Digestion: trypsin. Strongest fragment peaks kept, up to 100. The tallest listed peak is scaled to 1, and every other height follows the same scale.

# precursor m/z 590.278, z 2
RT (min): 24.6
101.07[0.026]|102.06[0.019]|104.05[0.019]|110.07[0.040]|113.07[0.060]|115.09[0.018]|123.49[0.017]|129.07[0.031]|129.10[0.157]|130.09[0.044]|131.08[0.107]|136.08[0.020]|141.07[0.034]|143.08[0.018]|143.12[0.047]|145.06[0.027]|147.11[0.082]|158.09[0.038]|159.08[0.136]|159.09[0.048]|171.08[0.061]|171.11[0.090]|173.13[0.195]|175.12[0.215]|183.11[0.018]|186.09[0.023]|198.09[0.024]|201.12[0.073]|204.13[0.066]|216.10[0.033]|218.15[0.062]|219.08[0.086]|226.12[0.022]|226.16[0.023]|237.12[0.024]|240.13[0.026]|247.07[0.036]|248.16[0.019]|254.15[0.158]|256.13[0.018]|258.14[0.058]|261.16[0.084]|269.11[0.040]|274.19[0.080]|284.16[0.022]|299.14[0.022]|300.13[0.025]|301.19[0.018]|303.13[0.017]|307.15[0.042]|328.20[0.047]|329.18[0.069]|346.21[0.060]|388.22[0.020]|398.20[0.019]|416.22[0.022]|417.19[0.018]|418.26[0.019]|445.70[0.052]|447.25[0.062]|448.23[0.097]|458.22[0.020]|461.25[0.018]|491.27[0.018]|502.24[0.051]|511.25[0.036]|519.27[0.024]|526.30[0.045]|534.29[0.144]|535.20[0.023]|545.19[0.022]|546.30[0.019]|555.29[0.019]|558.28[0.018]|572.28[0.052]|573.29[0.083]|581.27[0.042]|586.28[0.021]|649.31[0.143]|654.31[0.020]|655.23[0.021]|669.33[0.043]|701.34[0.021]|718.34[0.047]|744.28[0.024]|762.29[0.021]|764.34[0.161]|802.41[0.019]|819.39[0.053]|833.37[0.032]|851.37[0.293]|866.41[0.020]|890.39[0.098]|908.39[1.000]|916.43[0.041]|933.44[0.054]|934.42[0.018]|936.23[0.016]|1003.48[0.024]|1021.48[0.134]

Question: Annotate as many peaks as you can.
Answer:
  147.11 y1 +K
  218.15 y2 +A
  346.21 y3 +Q
  447.25 y4 +T
  534.29 y5 +S
  649.31 y6 +D
  764.34 y7 +D
  851.37 y8 +S
  908.39 y9 +G
  1021.48 y10 +L
  511.25 y10²⁺
  159.08 b2 +AS
  329.18 b4 +LG
  129.10 y1-H2O
  130.09 y1-NH3
  201.12 y2-NH3
  328.20 y3-H2O
  833.37 y8-H2O
  417.19 y8-H2O²⁺
  890.39 y9-H2O
  445.70 y9-H2O²⁺
  502.24 y10-H2O²⁺
  141.07 b2-H2O
  254.15 b3-H2O
  398.20 b5-H2O
  131.08 a2
  301.19 a4
  581.27 prec-H2O²⁺
  143.12 internal LG-CO
  145.06 internal GS
  171.11 internal LG
  240.13 internal SLG-H2O
  258.14 internal SLG
  101.07 immonium Q

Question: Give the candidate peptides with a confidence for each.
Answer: ASLGSDDSTQAK (confidence 0.99)
Probably mixed in: DMNTQENATR [z=2] - y1 175.12, b2 247.07, y4 461.25, y6 718.34, y7 819.39, y8 933.44